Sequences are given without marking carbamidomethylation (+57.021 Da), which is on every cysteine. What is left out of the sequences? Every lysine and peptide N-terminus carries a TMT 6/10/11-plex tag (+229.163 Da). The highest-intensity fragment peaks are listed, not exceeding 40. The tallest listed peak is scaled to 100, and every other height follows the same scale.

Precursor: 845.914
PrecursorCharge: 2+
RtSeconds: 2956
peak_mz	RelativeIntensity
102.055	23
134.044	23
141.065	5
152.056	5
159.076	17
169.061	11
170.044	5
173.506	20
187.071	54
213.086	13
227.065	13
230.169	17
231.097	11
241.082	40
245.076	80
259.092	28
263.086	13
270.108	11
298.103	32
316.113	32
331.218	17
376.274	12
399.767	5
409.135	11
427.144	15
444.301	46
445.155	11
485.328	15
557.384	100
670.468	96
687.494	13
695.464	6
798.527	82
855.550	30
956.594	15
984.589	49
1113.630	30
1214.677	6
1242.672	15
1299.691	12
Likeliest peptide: TLLLQGEEEGEED
Confidence: very strong, 99%
PTMs: only the fixed ones
Formula: C68[13C]4H116N15[15N]O30
Calculated mass: 1689.8148 Da
Bond coverage: 12 of 12
Protein: Transcriptional activator protein Pur-alpha (PURA, Q00577)
Organism: Homo sapiens
Precursor neutral mass: 1689.813 Da
Termini: one end was not made by the enzyme
Order not shown by the fragments: none
Ions assigned: 134.04 (y1), 263.09 (y2), 331.22 (b1), 444.30 (b2), 557.38 (b3), 670.47 (b4), 798.53 (b5), 855.55 (b6), 984.59 (b7), 1113.63 (b8), 1242.67 (b9), 1299.69 (b10), 245.08 (y2-H2O), 956.59 (a7), 1214.68 (a9), 159.08 (internal GE-CO), 169.06 (internal GE-H2O), 187.07 (internal GE), 231.10 (internal EE-CO), 241.08 (internal EE-H2O), 259.09 (internal EE), 298.10 (internal GEE-H2O), 316.11 (internal GEE), 445.16 (internal GEEE), 102.06 (immonium E), 230.17 (cleaved tag)

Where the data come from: The material is from Homo sapiens. Recorded for this sample: material: pituitary tumour tissue; clinical group: non-functioning pituitary tumour; extract: TiO2 phosphopeptide enrichment; tmt channels: non-invasive/non-recurrent (126), invasive (127, 129), recurrent (130); fraction: bRPLC fraction 4. Enzyme used for proteolysis: trypsin. The mass spectrometer used was LTQ Orbitrap, with HCD as the fragmentation method.